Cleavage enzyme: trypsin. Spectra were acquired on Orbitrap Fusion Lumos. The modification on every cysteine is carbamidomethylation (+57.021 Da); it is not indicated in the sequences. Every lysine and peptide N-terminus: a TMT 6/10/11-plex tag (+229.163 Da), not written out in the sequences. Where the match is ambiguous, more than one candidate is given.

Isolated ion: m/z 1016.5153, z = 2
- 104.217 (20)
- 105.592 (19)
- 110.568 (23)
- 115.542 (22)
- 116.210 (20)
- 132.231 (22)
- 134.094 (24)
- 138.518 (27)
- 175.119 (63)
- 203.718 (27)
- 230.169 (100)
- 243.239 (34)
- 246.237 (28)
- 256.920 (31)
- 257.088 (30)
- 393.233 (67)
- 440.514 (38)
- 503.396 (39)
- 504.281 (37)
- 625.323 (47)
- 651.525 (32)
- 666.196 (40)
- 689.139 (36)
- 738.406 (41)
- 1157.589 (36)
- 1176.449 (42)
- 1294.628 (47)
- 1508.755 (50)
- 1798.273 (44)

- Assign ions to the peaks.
  175.119,y1+ +R
504.281,y4+ +TID
1294.628,y11+
1508.755,y13+ +TI
393.233,b1+ +Y
625.323,b3+ +MT
738.406,b4+ +I
1157.589,b8+
230.169,whole tag

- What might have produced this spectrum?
  YMTISGFQIEETIDR
Estimated probability: 0.99
Not ruled out: none

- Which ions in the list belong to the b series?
  b1, b3, b4 and b8.

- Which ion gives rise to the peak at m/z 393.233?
  The identity of the m/z 393.233 peak is b1+: the first residue (Y), charge 1+.